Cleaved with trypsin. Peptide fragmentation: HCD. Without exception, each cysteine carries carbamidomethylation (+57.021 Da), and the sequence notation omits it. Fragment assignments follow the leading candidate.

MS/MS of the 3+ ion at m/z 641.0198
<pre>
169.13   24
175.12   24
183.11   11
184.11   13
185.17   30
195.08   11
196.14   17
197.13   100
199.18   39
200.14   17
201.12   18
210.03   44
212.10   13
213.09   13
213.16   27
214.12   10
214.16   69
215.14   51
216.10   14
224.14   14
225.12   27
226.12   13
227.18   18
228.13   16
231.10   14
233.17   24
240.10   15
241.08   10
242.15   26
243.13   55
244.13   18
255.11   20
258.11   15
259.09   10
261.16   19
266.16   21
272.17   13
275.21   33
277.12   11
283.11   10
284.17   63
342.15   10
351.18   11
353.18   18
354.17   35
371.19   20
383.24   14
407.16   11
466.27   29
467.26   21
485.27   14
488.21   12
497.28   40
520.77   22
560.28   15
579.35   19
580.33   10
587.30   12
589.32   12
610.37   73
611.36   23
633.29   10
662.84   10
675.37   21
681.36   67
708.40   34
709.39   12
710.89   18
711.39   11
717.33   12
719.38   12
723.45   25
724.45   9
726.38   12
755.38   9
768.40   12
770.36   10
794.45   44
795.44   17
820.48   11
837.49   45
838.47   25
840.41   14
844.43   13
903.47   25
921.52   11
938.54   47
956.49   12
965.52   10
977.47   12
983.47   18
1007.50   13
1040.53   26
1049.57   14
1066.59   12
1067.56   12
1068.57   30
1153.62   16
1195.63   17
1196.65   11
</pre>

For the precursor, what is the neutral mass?
The m/z less the proton mass (1.00728), all multiplied by 3, is 1920.038 Da.

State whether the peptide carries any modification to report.
No reportable modification.

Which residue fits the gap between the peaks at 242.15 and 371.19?
The gap is 129.04, which matches glutamate (E), residue mass 129.04.

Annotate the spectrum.
284.17 [y2] | 383.24 [y3] | 497.28 [y4] | 610.37 [y5] | 723.45 [y6] | 837.49 [y7] | 938.54 [y8] | 1066.59 [y9] | 1195.63 [y10] | 662.84 [y11++] | 719.38 [y12++] | 242.15 [b2] | 371.19 [b3] | 266.16 [y2-H2O] | 820.48 [y7-NH3] | 921.52 [y8-NH3] | 1049.57 [y9-NH3] | 589.32 [y10-H2O++] | 224.14 [b2-H2O] | 225.12 [b2-NH3] | 353.18 [b3-H2O] | 354.17 [b3-NH3] | 466.27 [b4-H2O] | 467.26 [b4-NH3] | 579.35 [b5-H2O] | 580.33 [b5-NH3] | 708.40 [b6-H2O] | 709.39 [b6-NH3] | 214.16 [a2] | 351.18 [internal-NVH]

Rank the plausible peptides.
1. QIEILEEQTNILNVHK	0.99

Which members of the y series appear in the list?
y2, y3, y4, y5, y6, y7, y8, y9, y10, y11 and y12.

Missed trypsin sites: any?
None.

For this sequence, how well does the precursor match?
The calculated m/z equals 641.0178; accordingly, the error equals +3.1 ppm.

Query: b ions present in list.
b2 and b3.